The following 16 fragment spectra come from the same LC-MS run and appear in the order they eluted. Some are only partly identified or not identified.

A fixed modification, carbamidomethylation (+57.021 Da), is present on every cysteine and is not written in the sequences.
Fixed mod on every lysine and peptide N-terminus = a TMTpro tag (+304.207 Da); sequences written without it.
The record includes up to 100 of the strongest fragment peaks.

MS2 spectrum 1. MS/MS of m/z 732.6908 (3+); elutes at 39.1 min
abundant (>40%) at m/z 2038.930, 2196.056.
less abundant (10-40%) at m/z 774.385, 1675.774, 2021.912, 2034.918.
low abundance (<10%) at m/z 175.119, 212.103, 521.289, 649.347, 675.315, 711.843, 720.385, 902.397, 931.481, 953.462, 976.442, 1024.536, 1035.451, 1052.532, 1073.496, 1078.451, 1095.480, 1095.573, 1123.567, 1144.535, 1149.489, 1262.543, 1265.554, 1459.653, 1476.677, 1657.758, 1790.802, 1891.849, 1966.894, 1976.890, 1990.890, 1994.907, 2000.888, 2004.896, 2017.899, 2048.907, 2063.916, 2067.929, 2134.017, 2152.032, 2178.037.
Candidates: no reliable match

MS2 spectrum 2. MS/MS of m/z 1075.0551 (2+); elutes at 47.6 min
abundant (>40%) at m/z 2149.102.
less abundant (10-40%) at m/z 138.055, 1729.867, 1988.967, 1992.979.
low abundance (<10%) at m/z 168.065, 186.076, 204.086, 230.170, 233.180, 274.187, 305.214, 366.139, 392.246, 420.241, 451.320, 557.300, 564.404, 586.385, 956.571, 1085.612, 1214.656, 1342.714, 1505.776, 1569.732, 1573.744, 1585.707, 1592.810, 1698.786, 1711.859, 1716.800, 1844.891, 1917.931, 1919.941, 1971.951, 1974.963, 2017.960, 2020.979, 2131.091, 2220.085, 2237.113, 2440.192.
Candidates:
#1 DHSYQEEAAVELK plus a sodium ion in place of a proton (+21.982 Da), site not determined: good, 90%
Protein: Myelin-oligodendrocyte glycoprotein (Mog, Q63345) | Protein positions: 129-141 | Protein's organism: Rattus norvegicus
Peak identities: 2149.102 (p); 1729.867 (y12); 420.241 (b1); 1585.707 (b11); 1592.810 (y11); 451.320 (y1); 1505.776 (y10); 956.571 (y6); 1085.612 (y7); 564.404 (y2); 1698.786 (b12); 305.214 (whole tag); 1342.714 (y9); 557.300 (b2); 1214.656 (y8); 392.246 (a1); 1711.859 (y12-H2O)

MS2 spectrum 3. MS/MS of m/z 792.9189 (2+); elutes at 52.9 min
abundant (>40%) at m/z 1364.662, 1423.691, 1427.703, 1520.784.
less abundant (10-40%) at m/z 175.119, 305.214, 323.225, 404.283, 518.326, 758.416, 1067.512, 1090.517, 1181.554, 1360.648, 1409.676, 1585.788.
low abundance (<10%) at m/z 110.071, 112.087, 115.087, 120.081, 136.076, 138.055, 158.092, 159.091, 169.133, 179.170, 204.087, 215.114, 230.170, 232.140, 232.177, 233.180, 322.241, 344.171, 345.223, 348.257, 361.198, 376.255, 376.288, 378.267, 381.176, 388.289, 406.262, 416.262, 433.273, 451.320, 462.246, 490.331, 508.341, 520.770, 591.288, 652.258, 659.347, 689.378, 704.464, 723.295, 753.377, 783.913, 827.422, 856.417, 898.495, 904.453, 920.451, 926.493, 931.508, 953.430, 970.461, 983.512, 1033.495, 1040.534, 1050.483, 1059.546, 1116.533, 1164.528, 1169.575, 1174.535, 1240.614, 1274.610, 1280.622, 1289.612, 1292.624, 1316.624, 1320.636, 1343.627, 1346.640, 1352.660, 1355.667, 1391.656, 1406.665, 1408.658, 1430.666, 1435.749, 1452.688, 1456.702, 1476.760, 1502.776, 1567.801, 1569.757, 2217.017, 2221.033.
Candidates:
#1 VNPD(-18.01)DVGGEALGR: fair, 80%
#2 VNPDD(-18.01)VGGEALGR: speculative, 5%
The peaks do not settle the modification site.
Peak identities under the best match: 1181.554 (y12); 1067.512 (y11); 758.416 (y8); 175.119 (y1); 404.283 (b1); 518.326 (b2); 305.214 (whole tag); 416.262 (y4); 376.288 (a1); 1164.528 (y12-NH3); 827.422 (b5); 1169.575 (b9); 898.495 (a6); 983.512 (b7); 158.092 (y1-NH3); 1240.614 (b10); 659.347 (y7); 926.493 (b6); 953.430 (y10-NH3); 783.913 (p-H2O(2+)); 1040.534 (b8); 970.461 (y10); 112.087 (Imm-R-NH3); 232.140 (y2); 215.114 (y2-NH3); 490.331 (a2); 856.417 (y9-NH3); 1050.483 (y11-NH3); 345.223 (y3)

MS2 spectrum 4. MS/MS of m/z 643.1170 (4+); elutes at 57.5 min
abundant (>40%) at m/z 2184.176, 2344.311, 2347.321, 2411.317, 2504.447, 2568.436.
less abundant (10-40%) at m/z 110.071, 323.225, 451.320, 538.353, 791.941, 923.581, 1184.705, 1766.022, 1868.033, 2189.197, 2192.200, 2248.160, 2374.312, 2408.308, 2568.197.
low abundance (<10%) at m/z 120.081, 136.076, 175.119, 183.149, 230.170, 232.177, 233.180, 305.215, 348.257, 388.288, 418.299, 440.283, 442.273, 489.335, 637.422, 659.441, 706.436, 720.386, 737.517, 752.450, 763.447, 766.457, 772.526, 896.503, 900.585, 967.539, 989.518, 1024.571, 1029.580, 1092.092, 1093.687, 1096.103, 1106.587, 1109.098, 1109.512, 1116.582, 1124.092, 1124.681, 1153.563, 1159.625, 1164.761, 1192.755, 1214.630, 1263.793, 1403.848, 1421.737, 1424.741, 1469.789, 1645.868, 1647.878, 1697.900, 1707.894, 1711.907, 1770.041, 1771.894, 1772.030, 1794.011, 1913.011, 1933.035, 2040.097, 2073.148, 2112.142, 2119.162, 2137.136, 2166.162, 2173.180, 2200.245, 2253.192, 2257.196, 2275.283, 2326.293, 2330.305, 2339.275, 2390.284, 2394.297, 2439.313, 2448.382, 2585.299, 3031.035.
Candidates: unknown

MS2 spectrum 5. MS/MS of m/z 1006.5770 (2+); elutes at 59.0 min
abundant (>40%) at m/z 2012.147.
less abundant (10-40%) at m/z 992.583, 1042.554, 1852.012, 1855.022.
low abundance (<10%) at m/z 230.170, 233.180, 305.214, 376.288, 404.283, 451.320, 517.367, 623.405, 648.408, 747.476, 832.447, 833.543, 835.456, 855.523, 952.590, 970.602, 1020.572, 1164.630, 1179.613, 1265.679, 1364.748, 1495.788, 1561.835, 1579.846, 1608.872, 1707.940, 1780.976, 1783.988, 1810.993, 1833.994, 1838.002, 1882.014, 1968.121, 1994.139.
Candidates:
#1 VIMVTGDHPITAK plus a sodium ion in place of a proton (+21.982 Da), site not determined: good, 90%
Peak identities: 2012.147 (p); 1042.554 (b7); 1608.872 (y12); 404.283 (b1); 1495.788 (y11); 1265.679 (y9); 517.367 (b2); 648.408 (b3); 1364.748 (y10); 970.602 (y6); 376.288 (a1); 747.476 (b4); 833.543 (y5); 305.214 (whole tag); 1164.630 (y8); 1179.613 (b8); 1561.835 (b12); 952.590 (y6-H2O); 451.320 (y1); 623.405 (y3)

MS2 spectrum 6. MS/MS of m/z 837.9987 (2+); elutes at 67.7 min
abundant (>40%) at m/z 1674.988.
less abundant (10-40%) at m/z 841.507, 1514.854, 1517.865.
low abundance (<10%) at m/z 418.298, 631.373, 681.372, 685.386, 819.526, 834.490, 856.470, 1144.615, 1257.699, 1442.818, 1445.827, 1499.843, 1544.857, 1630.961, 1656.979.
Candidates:
#1 LLSTDPVTAK and a sodium ion in place of a proton (+21.982 Da), position not fixed by the fragments: tentative, 40%
#2 anything else: tentative, 60%
Peak identities: 1674.988 (p); 856.470 (b5); 819.526 (y5); 1257.699 (y9); 418.298 (b1); 1144.615 (y8)

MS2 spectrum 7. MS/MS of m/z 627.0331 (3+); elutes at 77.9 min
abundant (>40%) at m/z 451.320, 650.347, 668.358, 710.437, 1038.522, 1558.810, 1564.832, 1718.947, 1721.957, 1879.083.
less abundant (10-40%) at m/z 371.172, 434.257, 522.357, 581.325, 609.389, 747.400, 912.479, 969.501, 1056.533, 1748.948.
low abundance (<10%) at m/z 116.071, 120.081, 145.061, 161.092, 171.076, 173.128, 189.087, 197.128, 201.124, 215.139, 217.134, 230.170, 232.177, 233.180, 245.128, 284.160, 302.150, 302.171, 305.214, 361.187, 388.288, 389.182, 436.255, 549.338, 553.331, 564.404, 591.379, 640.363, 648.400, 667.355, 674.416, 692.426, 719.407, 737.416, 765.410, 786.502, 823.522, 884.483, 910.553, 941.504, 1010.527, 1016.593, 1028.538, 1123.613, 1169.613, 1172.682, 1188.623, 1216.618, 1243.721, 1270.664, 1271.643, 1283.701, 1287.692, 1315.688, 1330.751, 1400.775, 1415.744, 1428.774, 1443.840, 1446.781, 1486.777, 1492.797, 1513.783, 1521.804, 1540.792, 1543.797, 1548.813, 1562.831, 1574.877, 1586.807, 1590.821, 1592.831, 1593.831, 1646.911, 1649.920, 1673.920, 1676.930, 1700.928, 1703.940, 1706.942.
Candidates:
#1 MLSAGVTETVLK with a sodium ion in place of a proton (+21.982 Da); the site is not settled: tentative, 40%
#2 anything else: tentative, 60%
Peak identities: 1879.083 (p); 451.320 (y1); 305.214 (whole tag); 436.255 (b1); 1443.840 (y11); 1330.751 (y10); 1216.618 (b9); 1315.688 (b10); 1428.774 (b11); 564.404 (y2); 549.338 (b2); 1172.682 (y8); 1016.593 (y6); 1400.775 (a11); 1188.623 (a9); 1243.721 (y9); 1287.692 (a10)

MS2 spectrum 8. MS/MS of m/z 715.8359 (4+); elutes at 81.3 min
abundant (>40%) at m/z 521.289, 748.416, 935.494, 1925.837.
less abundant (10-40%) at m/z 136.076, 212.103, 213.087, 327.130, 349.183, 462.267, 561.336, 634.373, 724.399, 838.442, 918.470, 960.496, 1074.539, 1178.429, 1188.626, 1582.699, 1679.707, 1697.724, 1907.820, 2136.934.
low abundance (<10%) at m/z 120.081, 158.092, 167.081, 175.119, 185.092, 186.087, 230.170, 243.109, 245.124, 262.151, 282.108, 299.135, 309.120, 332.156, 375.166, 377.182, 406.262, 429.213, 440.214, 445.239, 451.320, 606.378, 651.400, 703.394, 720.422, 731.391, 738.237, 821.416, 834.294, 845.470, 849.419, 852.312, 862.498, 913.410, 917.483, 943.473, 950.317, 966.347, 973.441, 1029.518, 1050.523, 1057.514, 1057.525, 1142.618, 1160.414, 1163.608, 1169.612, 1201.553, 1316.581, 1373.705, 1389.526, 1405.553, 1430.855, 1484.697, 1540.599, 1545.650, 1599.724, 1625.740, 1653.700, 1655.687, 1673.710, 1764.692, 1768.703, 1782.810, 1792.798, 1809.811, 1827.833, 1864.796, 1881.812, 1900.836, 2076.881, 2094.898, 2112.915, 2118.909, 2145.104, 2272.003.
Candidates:
#1 TDLNPDNLQGGDDLDPNYVLSSR with a calcium ion in place of two protons (+37.947 Da); the site is not settled: good, 90%
Protein: Creatine kinase B-type (Ckb, P07335) | Protein positions: 108-130 | Protein's organism: Rattus norvegicus
Peak identities: 748.416 (b4); 935.494 (y8); 521.289 (b2); 1925.837 (b15); 1697.724 (b13); 462.267 (y4); 634.373 (b3); 724.399 (y6); 561.336 (y5); 838.442 (y7); 327.130 (int(NPD)); 1907.820 (b15-H2O); 1074.539 (b7); 960.496 (b6); 136.076 (Imm-Y); 1679.707 (b13-H2O); 2136.934 (b17); 212.103 (int(NP)); 349.183 (y3); 213.087 (int(PD)); 918.470 (y8-NH3); 720.422 (a4); 175.119 (y1); 2112.915 (y19); 943.473 (b6-NH3); 2118.909 (b17-H2O); 375.166 (int(PNY)); 406.262 (b1); 1900.836 (y17); 1655.687 (y15-H2O); 1545.650 (y14); 2094.898 (y19-H2O); 821.416 (y7-NH3); 1057.514 (b7-NH3); 440.214 (int(DLNP)); 1316.581 (y11); 731.391 (b4-NH3); 1050.523 (y9); 845.470 (b5); 445.239 (y4-NH3); 606.378 (a3); 1792.798 (b14-H2O); 332.156 (y3-NH3); 1169.612 (b8-H2O); 185.092 (int(PD-CO)); 158.092 (y1-NH3); 1163.608 (y10); 377.182 (int(NYV)); 186.087 (int(QG)); 262.151 (y2); 1673.710 (y15); 917.483 (y8-H2O); 243.109 (int(QGG)); 245.124 (y2-NH3)

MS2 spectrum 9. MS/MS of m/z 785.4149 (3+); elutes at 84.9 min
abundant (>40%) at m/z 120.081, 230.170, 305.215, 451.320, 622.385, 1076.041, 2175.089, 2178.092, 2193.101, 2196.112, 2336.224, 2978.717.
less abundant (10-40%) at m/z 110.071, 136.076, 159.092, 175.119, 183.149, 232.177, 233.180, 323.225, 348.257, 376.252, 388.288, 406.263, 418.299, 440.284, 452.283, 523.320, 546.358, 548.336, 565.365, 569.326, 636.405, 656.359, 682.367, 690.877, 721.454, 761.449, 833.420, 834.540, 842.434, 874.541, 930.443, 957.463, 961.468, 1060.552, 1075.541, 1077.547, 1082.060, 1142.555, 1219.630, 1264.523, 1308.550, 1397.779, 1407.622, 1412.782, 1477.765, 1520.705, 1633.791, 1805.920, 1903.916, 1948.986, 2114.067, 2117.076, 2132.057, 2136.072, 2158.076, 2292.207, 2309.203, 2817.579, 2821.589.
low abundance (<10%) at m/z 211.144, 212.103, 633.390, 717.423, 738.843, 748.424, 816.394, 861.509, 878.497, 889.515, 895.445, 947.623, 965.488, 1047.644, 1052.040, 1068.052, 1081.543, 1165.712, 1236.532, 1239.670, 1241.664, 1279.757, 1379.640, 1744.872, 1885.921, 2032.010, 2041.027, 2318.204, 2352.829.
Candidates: no confident match

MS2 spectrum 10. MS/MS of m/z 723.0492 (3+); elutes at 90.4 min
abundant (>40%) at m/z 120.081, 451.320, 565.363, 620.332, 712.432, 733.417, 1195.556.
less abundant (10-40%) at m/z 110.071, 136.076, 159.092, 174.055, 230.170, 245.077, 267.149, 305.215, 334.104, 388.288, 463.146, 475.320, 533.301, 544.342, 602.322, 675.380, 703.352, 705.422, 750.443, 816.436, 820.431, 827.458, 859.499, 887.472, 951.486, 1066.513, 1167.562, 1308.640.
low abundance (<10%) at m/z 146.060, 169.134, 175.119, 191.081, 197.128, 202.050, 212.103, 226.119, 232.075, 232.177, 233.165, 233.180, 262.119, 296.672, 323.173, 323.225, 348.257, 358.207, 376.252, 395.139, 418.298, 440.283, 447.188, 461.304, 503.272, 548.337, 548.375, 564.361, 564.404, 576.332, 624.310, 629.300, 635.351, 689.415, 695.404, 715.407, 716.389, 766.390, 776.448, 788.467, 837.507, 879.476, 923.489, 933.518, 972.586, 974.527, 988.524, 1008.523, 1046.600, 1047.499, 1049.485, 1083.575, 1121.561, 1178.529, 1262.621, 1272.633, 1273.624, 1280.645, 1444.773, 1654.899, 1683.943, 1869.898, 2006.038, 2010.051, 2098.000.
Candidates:
#1 NNSIW(+31.99)DELFFNK: good, 90%
Mods: dioxidation on W5 | Precursor error: +0.7 ppm | Cleavages seen: 10 of 11 | Protein: Long-chain-fatty-acid--CoA ligase 6 (Acsl6, P33124) | Protein positions: 408-419 | Protein's organism: Rattus norvegicus
Peak identities: 120.081 (Imm-F); 1195.556 (b7); 733.417 (b4); 712.432 (y3); 565.363 (y2); 451.320 (y1); 620.332 (b3); 1066.513 (b6); 859.499 (y4); 951.486 (b5); 602.322 (b3-H2O); 305.215 (whole tag); 334.104 (int(W(+31.99)D)); 1308.640 (b8); 533.301 (b2); 245.077 (int(DE)); 705.422 (a4); 463.146 (int(W(+31.99)DE)); 1167.562 (a7); 159.092 (Imm-W); 715.407 (b4-H2O); 548.337 (y2-NH3); 695.404 (y3-NH3); 716.389 (b4-NH3); 972.586 (y5); 923.489 (a5); 1280.645 (a8); 1178.529 (b7-NH3); 1049.485 (b6-NH3); 447.188 (int(IW(+31.99)D)); 262.119 (int(FN))

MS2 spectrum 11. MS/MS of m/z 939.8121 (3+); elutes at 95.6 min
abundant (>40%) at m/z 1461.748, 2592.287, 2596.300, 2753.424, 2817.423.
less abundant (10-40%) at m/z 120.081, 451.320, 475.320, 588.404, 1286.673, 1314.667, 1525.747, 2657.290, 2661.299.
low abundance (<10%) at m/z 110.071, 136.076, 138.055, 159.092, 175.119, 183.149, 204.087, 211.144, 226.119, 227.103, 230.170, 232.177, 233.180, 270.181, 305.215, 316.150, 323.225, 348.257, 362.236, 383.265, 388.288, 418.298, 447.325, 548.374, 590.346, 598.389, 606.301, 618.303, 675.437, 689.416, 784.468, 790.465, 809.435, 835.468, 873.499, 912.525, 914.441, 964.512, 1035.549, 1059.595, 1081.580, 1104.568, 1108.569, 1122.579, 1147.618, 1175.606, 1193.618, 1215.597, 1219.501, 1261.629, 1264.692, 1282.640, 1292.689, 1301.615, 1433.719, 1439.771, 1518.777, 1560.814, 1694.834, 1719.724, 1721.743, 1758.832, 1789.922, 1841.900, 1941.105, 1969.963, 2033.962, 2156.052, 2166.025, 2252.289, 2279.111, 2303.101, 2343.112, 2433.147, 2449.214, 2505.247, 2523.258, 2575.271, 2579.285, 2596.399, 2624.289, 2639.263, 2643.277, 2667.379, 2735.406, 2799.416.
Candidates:
#1 GILSCEASAVPM(+15.99)AEFQWFK + a sodium ion in place of a proton (+21.982 Da) (site open): good, 85%
#2 GILSCEASAVP(+15.99)MAEFQWFK, carrying a sodium ion in place of a proton (+21.982 Da) at an undetermined site: speculative, 5%
The peaks do not settle the modification site.
Protein: Opioid-binding protein/cell adhesion molecule (Opcml, P32736) | Protein positions: 240-258 | Protein's organism: Rattus norvegicus
Peak identities under the best match: 2817.423 (p); 1461.748 (y9-CH4SO); 451.320 (y1); 1525.747 (y9); 120.081 (Imm-F); 588.404 (b3); 475.320 (b2); 1292.689 (b10); 598.389 (y2); 1969.963 (b16-CH4SO); 1694.834 (b14-CH4SO); 784.468 (y3); 305.215 (whole tag); 675.437 (b4); 964.512 (b6); 362.236 (b1); 1122.579 (b8); 1193.618 (b9); 1035.549 (b7); 835.468 (b5); 2279.111 (y17-CH4SO); 2033.962 (b16); 2166.025 (y16-CH4SO); 1789.922 (y13-CH4SO); 1104.568 (b8-H2O); 1059.595 (y5); 2156.052 (b17-CH4SO); 2303.101 (b18-CH4SO); 447.325 (a2); 1758.832 (b14); 159.092 (Imm-W); 1560.814 (y10-CH4SO); 1175.606 (b9-H2O); 912.525 (y4); 1841.900 (b15-CH4SO); 1264.692 (a10); 2343.112 (y17)

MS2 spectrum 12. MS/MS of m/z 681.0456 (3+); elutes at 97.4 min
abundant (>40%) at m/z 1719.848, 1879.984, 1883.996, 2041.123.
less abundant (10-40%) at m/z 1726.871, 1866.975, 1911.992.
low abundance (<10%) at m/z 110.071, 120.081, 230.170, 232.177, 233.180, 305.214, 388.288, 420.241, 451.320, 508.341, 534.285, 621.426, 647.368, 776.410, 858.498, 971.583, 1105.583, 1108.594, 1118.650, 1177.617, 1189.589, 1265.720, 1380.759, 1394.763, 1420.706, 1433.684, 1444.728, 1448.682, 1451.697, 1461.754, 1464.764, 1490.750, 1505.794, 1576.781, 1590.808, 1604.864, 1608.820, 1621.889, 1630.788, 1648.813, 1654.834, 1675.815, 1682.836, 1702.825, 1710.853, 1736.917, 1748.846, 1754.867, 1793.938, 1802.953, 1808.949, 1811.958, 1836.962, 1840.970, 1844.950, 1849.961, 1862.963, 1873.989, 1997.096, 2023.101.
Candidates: none found

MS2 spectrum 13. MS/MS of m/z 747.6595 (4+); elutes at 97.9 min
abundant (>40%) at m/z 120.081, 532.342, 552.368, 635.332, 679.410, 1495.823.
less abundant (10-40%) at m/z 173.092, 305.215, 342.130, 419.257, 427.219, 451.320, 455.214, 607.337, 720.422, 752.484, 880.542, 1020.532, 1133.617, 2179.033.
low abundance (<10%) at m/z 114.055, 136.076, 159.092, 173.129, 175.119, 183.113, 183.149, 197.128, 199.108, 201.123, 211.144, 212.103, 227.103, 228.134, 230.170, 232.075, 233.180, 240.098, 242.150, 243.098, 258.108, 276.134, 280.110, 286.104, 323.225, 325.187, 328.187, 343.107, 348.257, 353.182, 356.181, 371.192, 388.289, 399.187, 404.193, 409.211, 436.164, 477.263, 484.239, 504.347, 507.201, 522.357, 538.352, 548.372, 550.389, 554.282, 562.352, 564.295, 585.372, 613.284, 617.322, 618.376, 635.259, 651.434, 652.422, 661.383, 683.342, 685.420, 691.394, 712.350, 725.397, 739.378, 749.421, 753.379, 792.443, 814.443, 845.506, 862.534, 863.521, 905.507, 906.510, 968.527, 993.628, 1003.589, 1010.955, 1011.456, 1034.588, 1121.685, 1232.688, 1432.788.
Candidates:
#1 NLFPEN(+0.98)LVQACFQQIQTVTK: firm, 99%
Mods: deamidation on N6 | Precursor error: +0.2 ppm | Cleavages seen: 15 of 19
Peak identities: 679.410 (b3); 552.368 (y2); 532.342 (b2); 120.081 (Imm-F); 451.320 (y1); 752.484 (y4); 419.257 (b1); 1020.532 (b6); 342.130 (int(PEN(+0.98))); 880.542 (y5); 1133.617 (b7); 455.214 (int(PEN(+0.98)L)); 305.215 (whole tag); 504.347 (a2); 1232.688 (b8); 863.521 (y5-NH3); 227.103 (int(PE)); 201.123 (int(TV)); 651.434 (y3); 993.628 (y6); 905.507 (b5); 228.134 (int(VQ)); 242.150 (int(QI)); 276.134 (int(FQ)); 554.282 (int(PEN(+0.98)LV)); 173.129 (int(TV-CO)); 199.108 (int(PE-CO)); 436.164 (int(CFQ)); 232.075 (int(AC)); 507.201 (int(QACF)); 404.193 (int(FQQ)); 1121.685 (y7); 862.534 (y5-H2O); 328.187 (int(N(+0.98)LV)); 183.113 (int(TV-H2O)); 814.443 (y11(2+))

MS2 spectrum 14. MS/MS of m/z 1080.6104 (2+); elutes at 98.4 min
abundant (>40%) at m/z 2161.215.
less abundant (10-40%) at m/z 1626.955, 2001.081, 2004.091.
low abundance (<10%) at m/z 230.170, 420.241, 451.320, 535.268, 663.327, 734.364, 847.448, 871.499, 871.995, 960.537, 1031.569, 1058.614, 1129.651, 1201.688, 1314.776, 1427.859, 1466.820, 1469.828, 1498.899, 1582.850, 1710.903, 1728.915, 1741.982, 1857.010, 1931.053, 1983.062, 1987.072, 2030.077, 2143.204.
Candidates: no confident match

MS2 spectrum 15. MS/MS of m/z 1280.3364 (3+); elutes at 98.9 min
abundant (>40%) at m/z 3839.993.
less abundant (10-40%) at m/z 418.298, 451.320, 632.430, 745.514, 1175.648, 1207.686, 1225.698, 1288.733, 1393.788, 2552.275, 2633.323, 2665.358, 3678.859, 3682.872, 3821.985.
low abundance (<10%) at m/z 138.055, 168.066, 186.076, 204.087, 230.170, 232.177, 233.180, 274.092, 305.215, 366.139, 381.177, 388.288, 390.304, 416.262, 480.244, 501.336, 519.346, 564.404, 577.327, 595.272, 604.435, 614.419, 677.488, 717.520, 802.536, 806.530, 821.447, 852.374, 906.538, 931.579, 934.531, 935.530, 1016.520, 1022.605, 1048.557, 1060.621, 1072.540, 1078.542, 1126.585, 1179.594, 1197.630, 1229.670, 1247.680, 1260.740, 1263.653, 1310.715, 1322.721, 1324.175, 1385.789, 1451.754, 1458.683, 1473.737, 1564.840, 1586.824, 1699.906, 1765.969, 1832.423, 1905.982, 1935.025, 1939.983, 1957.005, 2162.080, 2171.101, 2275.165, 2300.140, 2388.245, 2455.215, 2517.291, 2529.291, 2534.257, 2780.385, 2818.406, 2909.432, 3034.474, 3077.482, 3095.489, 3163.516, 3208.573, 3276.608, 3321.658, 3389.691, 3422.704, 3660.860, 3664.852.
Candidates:
#1 LTIIGEEDLPPGEVDQELIEDGQSEEILK with a sodium ion in place of a proton (+21.982 Da) (unlocalised): good, 90%
Protein: 3'(2'),5'-bisphosphate nucleotidase 1 (Bpnt1, Q9Z1N4) | Protein positions: 69-97 | Protein's organism: Rattus norvegicus
Peak identities: 1175.648 (b8); 1288.733 (b9); 745.514 (b4); 451.320 (y1); 632.430 (b3); 1207.686 (y8); 418.298 (b1); 519.346 (b2); 564.404 (y2); 2162.080 (b17); 1957.005 (y14); 2275.165 (b18); 931.579 (b6); 305.215 (whole tag); 677.488 (y3); 2388.245 (b19); 2534.257 (y20-NH3); 1022.605 (y6); 2517.291 (b20); 806.530 (y4); 802.536 (b5); 1451.754 (y10); 1060.621 (b7); 614.419 (b3-H2O); 390.304 (a1); 595.272 (int(PPGEVD)); 604.435 (a3); 2171.101 (y16); 1322.721 (y9); 1939.983 (y14-NH3); 1260.740 (a9); 381.177 (int(PPGE)); 1564.840 (y11); 480.244 (int(PPGEV)); 1385.789 (b10); 717.520 (a4); 2300.140 (y17); 3077.482 (y25-NH3); 1324.175 (y21-NH3(2+)); 501.336 (b2-H2O)

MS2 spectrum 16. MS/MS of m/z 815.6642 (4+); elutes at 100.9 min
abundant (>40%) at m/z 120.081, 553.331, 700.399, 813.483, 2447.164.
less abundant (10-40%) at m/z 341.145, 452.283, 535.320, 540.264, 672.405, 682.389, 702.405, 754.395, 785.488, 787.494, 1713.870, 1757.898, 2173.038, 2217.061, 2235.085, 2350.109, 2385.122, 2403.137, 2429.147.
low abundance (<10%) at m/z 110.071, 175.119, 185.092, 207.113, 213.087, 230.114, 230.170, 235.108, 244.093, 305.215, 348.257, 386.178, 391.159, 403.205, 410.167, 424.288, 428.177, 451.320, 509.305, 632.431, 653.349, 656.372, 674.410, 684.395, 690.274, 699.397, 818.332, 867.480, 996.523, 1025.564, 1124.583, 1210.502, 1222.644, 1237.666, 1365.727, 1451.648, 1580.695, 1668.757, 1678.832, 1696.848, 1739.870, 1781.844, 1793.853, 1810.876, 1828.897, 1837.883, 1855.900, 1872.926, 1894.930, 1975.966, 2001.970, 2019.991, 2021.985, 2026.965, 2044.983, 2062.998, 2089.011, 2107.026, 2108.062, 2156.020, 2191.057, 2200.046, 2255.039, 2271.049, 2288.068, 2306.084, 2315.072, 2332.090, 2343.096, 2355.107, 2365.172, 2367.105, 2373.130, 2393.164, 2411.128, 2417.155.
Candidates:
#1 FTFIPDQSFDQLLQLQEITLHNNR with a calcium ion in place of two protons (+37.947 Da); the site is not settled: good, 90%
Peak identities: 700.399 (b3); 813.483 (b4); 2447.164 (y20); 553.331 (b2); 120.081 (Imm-F); 2429.147 (y20-H2O); 2217.061 (y18-H2O); 672.405 (a3); 452.283 (b1); 682.389 (b3-H2O); 785.488 (a4); 2235.085 (y18); 754.395 (y6); 535.320 (b2-H2O); 341.145 (int(PDQ)); 2350.109 (y19); 540.264 (y4); 867.480 (y7); 2107.026 (y17); 996.523 (y8); 213.087 (int(PD)); 653.349 (y5); 2332.090 (y19-H2O); 1025.564 (b6); 2089.011 (y17-H2O); 175.119 (y1); 2365.172 (a17); 1124.583 (y9); 428.177 (int(PDQS)); 2019.991 (y16); 424.288 (a1); 1237.666 (y10); 2001.970 (y16-H2O); 305.215 (whole tag); 1872.926 (y15); 207.113 (int(SF-CO)); 2393.164 (b17); 403.205 (y3); 1668.757 (b11); 244.093 (int(DQ)); 185.092 (int(PD-CO)); 1222.644 (b8-H2O); 110.071 (Imm-H); 1855.900 (y15-NH3); 1781.844 (b12); 386.178 (y3-NH3); 1365.727 (y11); 235.108 (int(SF)); 1894.930 (b13)

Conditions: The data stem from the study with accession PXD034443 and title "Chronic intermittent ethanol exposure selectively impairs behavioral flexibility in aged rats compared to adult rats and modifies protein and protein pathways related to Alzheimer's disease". The material is from Rattus norvegicus. Experimental condition: material: hippocampus; time: aged (70 weeks old at start); tmt mix: ethanol gavage and water gavage rats; fraction: 12. Digestion was done with trypsin. Analysis was carried out on Q Exactive HF.